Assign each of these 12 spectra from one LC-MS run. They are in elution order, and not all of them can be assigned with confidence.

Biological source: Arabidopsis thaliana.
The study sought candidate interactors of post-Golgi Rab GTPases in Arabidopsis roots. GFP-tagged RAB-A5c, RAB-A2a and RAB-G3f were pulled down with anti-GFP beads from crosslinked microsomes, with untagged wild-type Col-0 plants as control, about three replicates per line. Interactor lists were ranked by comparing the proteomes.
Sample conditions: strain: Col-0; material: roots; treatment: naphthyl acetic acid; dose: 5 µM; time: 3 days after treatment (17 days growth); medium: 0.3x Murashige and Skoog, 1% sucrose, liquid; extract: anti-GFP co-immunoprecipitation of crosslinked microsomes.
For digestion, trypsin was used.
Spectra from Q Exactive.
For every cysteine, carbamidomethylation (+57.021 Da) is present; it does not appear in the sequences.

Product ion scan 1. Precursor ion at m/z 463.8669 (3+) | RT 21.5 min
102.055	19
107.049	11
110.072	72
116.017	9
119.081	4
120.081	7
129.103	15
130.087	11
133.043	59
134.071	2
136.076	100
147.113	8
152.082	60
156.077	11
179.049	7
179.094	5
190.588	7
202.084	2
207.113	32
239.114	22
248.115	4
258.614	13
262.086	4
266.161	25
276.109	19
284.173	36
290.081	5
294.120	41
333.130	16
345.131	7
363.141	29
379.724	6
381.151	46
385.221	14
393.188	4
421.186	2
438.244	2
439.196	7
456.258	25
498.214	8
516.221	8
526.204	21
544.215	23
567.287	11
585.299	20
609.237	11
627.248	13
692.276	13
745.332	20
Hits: unknown
Measured neutral mass: 1388.579 Da

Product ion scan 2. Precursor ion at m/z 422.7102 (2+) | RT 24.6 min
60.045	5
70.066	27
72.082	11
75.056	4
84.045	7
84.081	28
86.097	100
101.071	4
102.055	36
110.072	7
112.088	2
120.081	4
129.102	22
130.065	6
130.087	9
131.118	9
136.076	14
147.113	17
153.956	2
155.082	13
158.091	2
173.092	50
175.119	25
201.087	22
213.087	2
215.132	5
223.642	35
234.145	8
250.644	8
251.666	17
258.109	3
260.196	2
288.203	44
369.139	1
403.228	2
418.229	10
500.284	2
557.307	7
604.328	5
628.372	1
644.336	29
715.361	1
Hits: none found
Measured neutral mass: 843.406 Da

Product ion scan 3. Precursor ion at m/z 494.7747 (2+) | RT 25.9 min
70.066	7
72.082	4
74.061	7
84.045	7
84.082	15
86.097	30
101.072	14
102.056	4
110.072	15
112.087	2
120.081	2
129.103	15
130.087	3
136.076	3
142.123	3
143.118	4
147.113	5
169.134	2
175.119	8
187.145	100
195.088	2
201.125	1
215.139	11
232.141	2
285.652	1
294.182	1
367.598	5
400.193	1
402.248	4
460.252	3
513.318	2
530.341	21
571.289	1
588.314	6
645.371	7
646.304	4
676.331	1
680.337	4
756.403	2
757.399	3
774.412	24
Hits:
1. TIEDLRNK (0.80)
2. other (0.20)
Measured neutral mass: 987.535 Da
Explained peaks: a1+ (74.06), imm E-H2O (84.05), imm K-NH3 (84.08), imm L/I (86.10), imm E (102.06), imm R-NH3 (112.09), y1-H2O+ (129.10), y1-NH3+ (130.09), y1+ (147.11), a2+ (187.15), b2+ (215.14), y4-NH3+ (513.32), y4+ (530.34), y5+ (645.37), y6-H2O+ (756.40), y6+ (774.41)

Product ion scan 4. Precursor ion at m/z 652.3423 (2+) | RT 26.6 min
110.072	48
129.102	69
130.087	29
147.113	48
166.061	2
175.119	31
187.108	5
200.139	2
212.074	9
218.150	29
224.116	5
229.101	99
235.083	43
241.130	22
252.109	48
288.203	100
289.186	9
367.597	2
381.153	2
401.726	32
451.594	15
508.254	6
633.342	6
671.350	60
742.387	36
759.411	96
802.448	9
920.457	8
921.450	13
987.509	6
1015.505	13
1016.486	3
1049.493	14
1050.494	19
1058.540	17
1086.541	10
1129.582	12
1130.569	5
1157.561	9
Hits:
1. KESLEIGEEAAK (0.40)
2. other (0.60)
Measured neutral mass: 1302.670 Da
Explained peaks: y1-H2O+ (129.10), y1-NH3+ (130.09), y1+ (147.11), y2-H2O+ (200.14), y2+ (218.15), y3+ (289.19), b9++ (508.25), b9+ (1015.51), a10+ (1058.54), b10+ (1086.54), b11+ (1157.56)

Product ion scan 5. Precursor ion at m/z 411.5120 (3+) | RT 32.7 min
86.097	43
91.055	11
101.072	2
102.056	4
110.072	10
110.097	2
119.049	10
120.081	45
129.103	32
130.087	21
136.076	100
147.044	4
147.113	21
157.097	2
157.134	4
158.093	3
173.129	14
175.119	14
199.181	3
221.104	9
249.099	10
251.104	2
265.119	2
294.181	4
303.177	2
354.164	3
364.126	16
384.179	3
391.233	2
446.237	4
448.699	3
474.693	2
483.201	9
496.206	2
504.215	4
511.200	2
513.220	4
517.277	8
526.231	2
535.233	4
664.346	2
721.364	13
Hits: no peptide assigned
Measured neutral mass: 1231.514 Da

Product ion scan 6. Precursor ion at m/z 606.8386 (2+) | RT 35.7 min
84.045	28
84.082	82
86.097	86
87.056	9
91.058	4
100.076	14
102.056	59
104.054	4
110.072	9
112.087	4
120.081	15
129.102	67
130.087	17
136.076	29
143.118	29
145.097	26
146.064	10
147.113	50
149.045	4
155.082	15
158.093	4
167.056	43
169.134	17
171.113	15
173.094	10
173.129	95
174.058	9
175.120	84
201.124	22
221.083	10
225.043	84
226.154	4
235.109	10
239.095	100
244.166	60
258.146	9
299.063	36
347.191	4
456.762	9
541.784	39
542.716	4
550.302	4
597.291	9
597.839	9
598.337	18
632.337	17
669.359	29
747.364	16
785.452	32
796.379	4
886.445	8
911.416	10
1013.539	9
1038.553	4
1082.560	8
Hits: unassigned
Measured neutral mass: 1211.663 Da

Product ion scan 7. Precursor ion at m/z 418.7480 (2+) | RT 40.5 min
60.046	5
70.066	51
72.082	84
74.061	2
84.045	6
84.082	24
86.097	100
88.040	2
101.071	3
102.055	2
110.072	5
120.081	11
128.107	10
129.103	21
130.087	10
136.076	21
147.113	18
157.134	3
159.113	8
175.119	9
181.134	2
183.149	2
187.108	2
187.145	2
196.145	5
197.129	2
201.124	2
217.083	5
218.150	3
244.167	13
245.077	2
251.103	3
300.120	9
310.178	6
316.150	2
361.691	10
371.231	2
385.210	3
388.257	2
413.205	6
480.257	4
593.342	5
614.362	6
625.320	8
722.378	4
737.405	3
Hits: unassigned
Measured neutral mass: 835.481 Da

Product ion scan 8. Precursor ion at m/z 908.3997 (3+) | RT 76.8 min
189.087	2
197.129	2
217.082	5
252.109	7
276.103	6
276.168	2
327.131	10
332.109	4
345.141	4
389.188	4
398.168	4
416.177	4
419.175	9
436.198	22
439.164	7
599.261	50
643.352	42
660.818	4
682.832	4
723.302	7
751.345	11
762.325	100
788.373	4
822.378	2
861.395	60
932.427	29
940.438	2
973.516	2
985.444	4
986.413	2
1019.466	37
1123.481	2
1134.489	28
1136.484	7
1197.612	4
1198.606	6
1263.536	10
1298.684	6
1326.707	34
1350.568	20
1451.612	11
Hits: no peptide assigned
Measured neutral mass: 2722.177 Da

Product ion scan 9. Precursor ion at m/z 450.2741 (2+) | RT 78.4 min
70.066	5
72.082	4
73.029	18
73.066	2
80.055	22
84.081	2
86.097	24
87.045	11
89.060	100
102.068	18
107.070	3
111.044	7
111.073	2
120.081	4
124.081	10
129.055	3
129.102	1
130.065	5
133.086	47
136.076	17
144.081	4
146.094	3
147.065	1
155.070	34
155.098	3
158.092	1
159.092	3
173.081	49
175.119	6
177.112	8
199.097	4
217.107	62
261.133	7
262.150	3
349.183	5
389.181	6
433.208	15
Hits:
1. RLLPASSR (0.45)
2. other (0.55)
Measured neutral mass: 898.534 Da
Explained peaks: imm P (70.07), imm L/I (86.10), y1-NH3+ (158.09), y1+ (175.12), y2+ (262.15), y3+ (349.18)

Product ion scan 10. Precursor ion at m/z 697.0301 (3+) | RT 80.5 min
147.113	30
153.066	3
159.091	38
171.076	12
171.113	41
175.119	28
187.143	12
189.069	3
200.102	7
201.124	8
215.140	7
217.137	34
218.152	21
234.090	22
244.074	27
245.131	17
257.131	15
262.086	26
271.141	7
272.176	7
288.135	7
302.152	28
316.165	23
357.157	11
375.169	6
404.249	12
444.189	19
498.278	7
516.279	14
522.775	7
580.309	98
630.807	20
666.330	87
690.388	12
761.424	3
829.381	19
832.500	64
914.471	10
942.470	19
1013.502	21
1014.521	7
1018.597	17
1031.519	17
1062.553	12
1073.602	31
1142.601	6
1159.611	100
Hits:
1. AVMLWTLDPPERDAYLAK (0.90)
Modifications: none; Calculated mass: 2088.0714 Da; Precursor mass error: -1.4 ppm; Explained intensity: 37%; Measured neutral mass: 2088.068 Da; Order taken from the database: A1-V2, L4-D8, P10-L16
Explained peaks: y1+ (147.11), imm W (159.09), b2+ (171.11), y2-NH3+ (201.12), y2+ (218.15), b3+ (302.15), y9-H2O++ (522.78), y10++ (580.31), y9+ (1062.55), y10+ (1159.61)

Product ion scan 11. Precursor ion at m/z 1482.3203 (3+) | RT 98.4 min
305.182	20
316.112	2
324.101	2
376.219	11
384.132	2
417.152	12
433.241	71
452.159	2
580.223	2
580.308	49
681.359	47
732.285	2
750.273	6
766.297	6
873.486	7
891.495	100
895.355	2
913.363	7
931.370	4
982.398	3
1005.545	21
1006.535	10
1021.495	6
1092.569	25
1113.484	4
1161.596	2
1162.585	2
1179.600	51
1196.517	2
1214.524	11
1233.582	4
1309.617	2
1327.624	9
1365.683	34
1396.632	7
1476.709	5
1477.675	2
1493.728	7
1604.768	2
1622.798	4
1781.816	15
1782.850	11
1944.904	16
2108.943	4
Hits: none found
Measured neutral mass: 4443.939 Da

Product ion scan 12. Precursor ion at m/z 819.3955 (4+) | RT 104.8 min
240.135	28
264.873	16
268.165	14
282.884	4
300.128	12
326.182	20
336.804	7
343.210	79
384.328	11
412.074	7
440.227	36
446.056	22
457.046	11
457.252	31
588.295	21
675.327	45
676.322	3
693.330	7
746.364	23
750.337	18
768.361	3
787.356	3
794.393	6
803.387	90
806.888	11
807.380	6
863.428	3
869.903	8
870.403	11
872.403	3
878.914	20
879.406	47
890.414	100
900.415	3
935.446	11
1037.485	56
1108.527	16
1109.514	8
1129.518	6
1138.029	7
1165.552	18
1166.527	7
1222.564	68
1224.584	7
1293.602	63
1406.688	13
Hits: no confident match
Measured neutral mass: 3273.553 Da